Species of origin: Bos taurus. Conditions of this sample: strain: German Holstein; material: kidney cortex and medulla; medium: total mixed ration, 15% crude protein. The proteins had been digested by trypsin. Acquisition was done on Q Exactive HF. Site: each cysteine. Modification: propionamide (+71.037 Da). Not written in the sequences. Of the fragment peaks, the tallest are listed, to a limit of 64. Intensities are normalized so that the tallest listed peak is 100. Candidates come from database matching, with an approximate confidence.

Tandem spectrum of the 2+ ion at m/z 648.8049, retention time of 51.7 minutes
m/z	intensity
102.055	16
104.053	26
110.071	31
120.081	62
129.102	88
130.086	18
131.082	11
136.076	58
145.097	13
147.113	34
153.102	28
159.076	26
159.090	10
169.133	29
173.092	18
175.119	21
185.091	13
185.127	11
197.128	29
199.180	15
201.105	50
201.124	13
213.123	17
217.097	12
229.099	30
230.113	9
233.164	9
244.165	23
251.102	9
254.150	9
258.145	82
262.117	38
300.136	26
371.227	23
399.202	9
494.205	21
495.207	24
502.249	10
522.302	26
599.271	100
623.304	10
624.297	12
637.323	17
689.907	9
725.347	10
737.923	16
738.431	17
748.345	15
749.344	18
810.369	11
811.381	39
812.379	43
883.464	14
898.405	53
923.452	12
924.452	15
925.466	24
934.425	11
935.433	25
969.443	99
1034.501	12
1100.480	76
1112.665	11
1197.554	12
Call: VPMASCDFSIR - very high
Mods: only the fixed ones
Formula: C55H89N15O17S2
Intensity explained: 37%
Cleavages seen: 8 of 10
From protein: Lysosomal acid glucosylceramidase (GBA1, Q2KHZ8)
Precursor neutral mass: 1295.595 Da
Fragment annotation:
imm M	104.05
imm F	120.08
a2+	169.13
y1+	175.12
b2+	197.13
int(PMA)	300.14
b4+	399.20
y4+	522.30
y10++	599.27
y5+	637.32
y6+	811.38
y7+	898.41
y8+	969.44
y9+	1100.48